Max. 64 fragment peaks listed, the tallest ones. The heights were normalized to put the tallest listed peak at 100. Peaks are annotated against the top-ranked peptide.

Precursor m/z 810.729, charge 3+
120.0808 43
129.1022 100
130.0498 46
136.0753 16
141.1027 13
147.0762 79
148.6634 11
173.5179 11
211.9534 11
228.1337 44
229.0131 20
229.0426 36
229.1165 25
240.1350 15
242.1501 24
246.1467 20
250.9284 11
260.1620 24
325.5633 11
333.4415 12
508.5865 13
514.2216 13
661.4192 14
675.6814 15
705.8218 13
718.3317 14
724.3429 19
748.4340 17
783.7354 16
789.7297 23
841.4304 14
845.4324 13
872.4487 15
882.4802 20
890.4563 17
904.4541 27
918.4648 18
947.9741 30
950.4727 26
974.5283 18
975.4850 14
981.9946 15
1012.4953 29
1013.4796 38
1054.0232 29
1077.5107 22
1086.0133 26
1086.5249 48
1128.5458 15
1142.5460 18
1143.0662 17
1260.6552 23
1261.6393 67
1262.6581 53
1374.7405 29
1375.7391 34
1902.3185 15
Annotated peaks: [(147.08, "y1+"), (130.05, "y1-NH3+"), (120.08, "Imm-F"), (947.97, "b16++"), (1012.50, "b17++"), (904.45, "b15++"), (1086.01, "b18++"), (260.16, "y2+"), (242.15, "y2-H2O+"), (1077.51, "b18-NH3++"), (1142.55, "b19++"), (240.14, "b2-H2O+"), (718.33, "b6+")]
Sequence: KETTEESIKETERFVSEM(ox)LQ, 0.90
Intensity explained: 28%
From protein: Guanine deaminase (GDA, Q9Y2T3)
Protein positions: 181-200
Protein's organism: Homo sapiens
Precursor neutral mass: 2429.165 Da

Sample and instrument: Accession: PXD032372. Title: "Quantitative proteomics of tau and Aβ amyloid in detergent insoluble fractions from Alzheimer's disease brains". The sample was obtained from Homo sapiens. Sample conditions: material: frontal cortex; clinical group: Alzheimer's disease. Protease used: Lys-N. How were the spectra acquired? On Orbitrap Eclipse, using HCD.